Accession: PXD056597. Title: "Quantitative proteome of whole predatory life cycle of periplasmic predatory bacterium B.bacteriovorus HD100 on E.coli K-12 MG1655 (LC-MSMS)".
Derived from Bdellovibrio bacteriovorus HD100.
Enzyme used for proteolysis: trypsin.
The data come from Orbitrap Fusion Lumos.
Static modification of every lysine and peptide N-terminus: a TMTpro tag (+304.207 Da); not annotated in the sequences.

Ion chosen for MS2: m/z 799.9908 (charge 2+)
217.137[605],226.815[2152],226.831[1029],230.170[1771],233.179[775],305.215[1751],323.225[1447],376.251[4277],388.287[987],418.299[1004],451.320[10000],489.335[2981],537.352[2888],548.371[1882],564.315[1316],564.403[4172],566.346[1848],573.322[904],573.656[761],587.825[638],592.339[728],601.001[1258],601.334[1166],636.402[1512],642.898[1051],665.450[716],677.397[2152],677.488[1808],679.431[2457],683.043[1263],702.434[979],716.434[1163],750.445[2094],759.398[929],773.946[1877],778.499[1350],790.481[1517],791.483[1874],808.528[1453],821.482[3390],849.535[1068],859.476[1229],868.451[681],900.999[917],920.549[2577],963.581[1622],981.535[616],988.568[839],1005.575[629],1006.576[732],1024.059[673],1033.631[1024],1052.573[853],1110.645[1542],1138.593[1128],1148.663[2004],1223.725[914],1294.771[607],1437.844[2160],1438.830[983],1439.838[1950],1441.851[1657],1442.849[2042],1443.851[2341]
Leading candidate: AIFNAVLDK (high, 99%)
Matched intensity: 42%; Bonds covered: 8 of 8; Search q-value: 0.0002; Protein: Uncharacterized protein (Bd2391, Q6MKJ7); Neutral mass: 1597.967 Da
Identified fragments: intact tag at 305.215, b(1)+ at 376.251, y(1)+ at 451.320, b(2)+ at 489.335, y(2)+ at 566.346, b(3)+ at 636.402, y(3)+ at 679.431, b(4)+ at 750.445, y(4)+ at 778.499, precursor-NH3++ at 791.483, b(5)+ at 821.482, y(5)+ at 849.535, b(6)+ at 920.549, y(6)+ at 963.581, b(7)+ at 1033.631, y(7)+ at 1110.645, b(8)+ at 1148.663, y(8)+ at 1223.725